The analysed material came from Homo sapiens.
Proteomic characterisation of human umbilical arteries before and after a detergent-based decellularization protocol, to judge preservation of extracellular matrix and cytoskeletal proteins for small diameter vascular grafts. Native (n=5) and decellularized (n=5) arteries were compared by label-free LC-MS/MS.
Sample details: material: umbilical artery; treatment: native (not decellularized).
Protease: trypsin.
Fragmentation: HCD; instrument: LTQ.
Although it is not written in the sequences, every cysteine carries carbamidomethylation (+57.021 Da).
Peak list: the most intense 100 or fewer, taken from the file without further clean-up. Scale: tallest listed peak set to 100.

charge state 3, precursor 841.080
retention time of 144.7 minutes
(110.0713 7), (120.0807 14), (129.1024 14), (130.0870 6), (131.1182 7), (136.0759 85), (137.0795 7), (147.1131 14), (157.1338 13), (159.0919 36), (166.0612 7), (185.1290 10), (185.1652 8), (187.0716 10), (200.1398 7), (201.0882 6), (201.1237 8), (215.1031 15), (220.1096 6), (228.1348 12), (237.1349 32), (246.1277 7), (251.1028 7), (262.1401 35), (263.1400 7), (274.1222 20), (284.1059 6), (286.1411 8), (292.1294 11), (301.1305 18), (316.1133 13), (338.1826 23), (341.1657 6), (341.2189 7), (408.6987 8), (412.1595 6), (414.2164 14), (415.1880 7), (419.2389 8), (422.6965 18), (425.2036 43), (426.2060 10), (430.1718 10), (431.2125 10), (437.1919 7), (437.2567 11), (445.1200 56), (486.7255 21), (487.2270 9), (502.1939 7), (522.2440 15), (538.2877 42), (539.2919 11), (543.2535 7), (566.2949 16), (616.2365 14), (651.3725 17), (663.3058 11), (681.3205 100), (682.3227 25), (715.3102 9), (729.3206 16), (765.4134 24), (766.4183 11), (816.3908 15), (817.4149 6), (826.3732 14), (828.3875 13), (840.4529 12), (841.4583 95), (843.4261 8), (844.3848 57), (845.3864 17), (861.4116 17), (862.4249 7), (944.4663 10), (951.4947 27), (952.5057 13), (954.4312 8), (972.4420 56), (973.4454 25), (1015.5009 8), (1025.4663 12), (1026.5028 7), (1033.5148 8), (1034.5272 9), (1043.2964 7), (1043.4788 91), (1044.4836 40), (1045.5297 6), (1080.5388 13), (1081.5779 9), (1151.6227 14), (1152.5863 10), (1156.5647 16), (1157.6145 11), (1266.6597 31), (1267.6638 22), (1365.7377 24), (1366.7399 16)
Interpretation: VHTVEDYQAIVDAEWNILYDK - 98%
PTMs: none
Formula: C115H169N27O37
Intensity explained: 68%
Bond coverage: 16 of 20
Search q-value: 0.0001
Source protein: T-complex protein 1 subunit eta (CCT7, Q99832)
Position in protein: 257-277
Organism: Homo sapiens
Stretches of unproven order: V1-H2, V4-E5, V11-A13
Annotation:
mz,ion
110.0713,imm. H
129.1024,y1-18
130.0870,y1-17
136.0759,imm. Y
137.0795,imm. Y 13C
147.1131,y1
157.1338,internal AI-28
159.0919,imm. W
185.1290,internal AI
187.0716,internal DA
200.1398,internal NI-28
201.0882,internal AE
201.1237,internal TV
215.1031,internal VD
228.1348,internal NI
237.1349,b2
262.1401,y2
286.1411,internal VDA
292.1294,internal YQ
301.1305,internal WN
316.1133,internal DAE
338.1826,b3
341.1657,b6(2+)
341.2189,internal NIL
412.1595,internal EWN-18
414.2164,internal WNI
419.2389,b4-18
422.6965,b7(2+)
425.2036,y3
426.2060,y3 13C
430.1718,internal EWN
486.7255,b8(2+)
487.2270,b8(2+) 13C
502.1939,internal DAEW
522.2440,b9(2+)
538.2877,y4
539.2919,y4 13C
543.2535,internal EWNI
566.2949,b5
651.3725,y5
663.3058,b6-18
681.3205,b6
682.3227,b6 13C
765.4134,y6
766.4183,y6 13C
816.3908,a7
826.3732,b7-18
844.3848,b7
845.3864,b7 13C
951.4947,y7
952.5057,y7 13C
954.4312,b8-18
972.4420,b8
973.4454,b8 13C
1025.4663,b9-18
1043.4788,b9
1044.4836,b9 13C
1080.5388,y8
1156.5647,b10